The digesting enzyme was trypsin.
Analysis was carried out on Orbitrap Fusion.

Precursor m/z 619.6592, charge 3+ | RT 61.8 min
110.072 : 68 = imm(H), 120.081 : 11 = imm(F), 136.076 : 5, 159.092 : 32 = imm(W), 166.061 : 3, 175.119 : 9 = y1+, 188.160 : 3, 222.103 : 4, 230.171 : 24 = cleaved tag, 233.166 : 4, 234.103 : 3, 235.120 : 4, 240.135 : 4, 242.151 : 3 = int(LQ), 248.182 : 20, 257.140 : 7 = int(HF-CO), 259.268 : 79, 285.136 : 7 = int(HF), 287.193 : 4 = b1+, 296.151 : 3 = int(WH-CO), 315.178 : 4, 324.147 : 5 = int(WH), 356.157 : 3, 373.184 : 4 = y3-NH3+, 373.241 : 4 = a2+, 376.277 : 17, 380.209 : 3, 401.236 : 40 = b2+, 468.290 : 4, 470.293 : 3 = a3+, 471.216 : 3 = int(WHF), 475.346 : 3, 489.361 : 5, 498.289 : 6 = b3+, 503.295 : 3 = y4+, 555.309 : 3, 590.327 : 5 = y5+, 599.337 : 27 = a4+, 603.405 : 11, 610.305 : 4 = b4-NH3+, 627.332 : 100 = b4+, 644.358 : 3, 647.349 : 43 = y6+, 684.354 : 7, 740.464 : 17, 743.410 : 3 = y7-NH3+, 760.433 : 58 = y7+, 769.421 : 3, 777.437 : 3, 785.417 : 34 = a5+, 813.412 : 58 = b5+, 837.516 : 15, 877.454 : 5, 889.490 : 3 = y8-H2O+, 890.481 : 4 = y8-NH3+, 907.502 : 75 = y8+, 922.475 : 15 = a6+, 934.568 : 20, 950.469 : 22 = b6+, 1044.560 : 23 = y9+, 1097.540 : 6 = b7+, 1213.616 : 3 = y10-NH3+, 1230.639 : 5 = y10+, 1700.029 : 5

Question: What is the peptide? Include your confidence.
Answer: (tmt)-GNPEWHFIGSLQSR
Estimated probability: 99%
Next best: n/a

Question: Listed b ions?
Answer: b1, b2, b3, b4, b5, b6 and b7.

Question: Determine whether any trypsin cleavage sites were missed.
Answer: Count: 0.